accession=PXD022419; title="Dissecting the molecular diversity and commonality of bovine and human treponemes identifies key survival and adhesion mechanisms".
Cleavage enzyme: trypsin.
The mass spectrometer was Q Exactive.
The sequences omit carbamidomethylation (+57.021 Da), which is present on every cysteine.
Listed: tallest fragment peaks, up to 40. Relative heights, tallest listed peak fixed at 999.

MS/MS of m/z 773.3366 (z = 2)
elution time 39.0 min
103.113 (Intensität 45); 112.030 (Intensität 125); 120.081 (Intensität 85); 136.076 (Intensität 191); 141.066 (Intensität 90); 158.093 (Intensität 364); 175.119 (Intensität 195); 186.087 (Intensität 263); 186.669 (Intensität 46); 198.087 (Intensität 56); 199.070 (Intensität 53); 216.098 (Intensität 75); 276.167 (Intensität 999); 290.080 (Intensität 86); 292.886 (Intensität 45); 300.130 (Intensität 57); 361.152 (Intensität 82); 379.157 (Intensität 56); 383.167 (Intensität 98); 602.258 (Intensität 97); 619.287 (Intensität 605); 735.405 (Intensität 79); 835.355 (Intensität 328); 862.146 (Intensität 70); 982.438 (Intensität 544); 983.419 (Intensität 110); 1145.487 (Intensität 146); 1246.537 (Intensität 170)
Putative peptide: NANTYFSEPMDTR
P(correct): 0.99
Formula: C65H96N18O24S
Calculated mass: 1544.6566 Da
Bond coverage: 8 of 12
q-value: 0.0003
Neutral mass: 1544.659 Da
Residues whose order the peaks leave open: N1-A2, S7-E8, P9-D11
Annotation:
m/z 276.167: y2
m/z 619.287: y5
m/z 982.438: y8
m/z 158.093: a2
m/z 835.355: y7
m/z 186.087: b2
m/z 175.119: y1
m/z 136.076: imm. Y
m/z 1246.537: y10
m/z 1145.487: y9
m/z 383.167: b4-H2O
m/z 602.258: y5-NH3
m/z 120.081: imm. F
m/z 216.098: int. NT
m/z 300.130: b3
m/z 198.087: int. NT-H2O